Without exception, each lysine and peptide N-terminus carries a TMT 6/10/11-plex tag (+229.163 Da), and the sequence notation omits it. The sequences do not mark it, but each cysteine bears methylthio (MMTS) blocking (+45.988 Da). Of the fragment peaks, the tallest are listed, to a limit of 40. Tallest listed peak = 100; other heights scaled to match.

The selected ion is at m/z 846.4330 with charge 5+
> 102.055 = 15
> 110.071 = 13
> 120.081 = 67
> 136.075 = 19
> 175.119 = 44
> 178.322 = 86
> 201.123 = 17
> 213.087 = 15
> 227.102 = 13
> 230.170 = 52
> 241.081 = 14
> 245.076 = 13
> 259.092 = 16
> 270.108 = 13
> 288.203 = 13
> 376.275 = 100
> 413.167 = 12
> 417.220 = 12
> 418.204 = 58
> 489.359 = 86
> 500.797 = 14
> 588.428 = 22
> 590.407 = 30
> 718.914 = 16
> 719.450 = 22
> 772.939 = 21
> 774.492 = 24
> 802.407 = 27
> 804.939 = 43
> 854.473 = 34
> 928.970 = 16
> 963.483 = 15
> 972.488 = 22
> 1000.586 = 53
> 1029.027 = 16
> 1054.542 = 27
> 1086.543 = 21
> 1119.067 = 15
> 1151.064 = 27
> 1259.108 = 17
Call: M[Oxidation]FIIDKVDGDVCSLN[Deamidated]EFSITGSTYAPEGEVLK
Reliability: about even, 50%
Next best: M[Oxidation]FIIDKVDGDVCSLNEFSITGSTYAPEGEVLK via the M+1 peak - less likely, 15%; other - less likely, 35%
Either deamidation, or the instrument picked a heavier isotope.
Neutral mass: 4227.129 Da
Annotated peaks for the first candidate:
mz,ion
102.055,imm. E
120.081,imm. F
136.075,imm. Y
201.123,SL internal
227.102,PE internal
230.170,tag ion
245.076,N[Deamidated]E internal
376.275,y1
413.167,PEGE internal
489.359,y2
500.797,y7^2+
588.428,y3
718.914,b8^2+
774.492,y5
804.939,b10^2+
854.473,b11^2+
928.970,b12^2+
963.483,b13-H2O^2+
972.488,b13^2+
1000.586,y7
1029.027,b14^2+
1086.543,b15^2+
1151.064,b16^2+
1259.108,b18-H2O^2+

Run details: The analysed material came from Mus musculus. Experimental condition: strain: C57BL/6J; material: quadriceps muscle; extract: TiO2 phosphopeptide enrichment (acetyl-lysine flow-through); sex: female; mixed groups: young, aged, aged + Corylin, pooled reference. Digestion: trypsin. Instrument = Orbitrap Fusion Lumos.